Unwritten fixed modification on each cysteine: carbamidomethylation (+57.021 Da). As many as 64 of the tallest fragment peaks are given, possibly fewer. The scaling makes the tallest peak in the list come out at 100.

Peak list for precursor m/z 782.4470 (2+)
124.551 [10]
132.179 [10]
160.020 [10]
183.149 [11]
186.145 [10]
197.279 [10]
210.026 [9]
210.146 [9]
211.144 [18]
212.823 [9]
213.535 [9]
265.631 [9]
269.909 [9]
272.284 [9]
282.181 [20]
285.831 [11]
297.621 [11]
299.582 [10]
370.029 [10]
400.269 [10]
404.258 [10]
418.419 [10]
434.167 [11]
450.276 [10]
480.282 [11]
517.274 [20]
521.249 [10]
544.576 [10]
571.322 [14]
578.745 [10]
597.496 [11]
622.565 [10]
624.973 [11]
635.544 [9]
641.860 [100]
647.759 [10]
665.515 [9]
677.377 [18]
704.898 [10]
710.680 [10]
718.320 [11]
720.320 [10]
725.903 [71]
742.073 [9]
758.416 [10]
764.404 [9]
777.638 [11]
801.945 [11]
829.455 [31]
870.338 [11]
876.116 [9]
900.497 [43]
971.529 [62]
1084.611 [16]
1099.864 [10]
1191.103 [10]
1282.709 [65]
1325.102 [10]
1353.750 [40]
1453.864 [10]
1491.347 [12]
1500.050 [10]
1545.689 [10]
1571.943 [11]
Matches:
#1 IPAPTLAAAQIAGVDR [high, 99%]
Modifications: none
Chemical formula: C69H118N20O21
Mass error: +0.9 ppm
Cleavages seen: 9 of 15
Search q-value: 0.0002
Taxon: Dehalococcoides mccartyi
Neutral mass: 1562.879 Da
Order taken from the database: P4-T5, Q10-I11, A12-R16
Interpreted peaks: 183.149: a2, 211.144: b2, 282.181: b3, 480.282: b5, 517.274: y5, 641.860: y13++, 677.377: y14++, 725.903: y15++, 758.416: y7, 829.455: y8, 900.497: y9, 971.529: y10, 1084.611: y11, 1282.709: y13, 1353.750: y14

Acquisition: Organism: Dehalococcoides mccartyi CBDB1. Experimental condition: strain: CBDB1; material: cells; medium: carbonate-buffered synthetic medium with acetate, hydrogen and 1,2,3-trichlorobenzene. Enzyme: trypsin.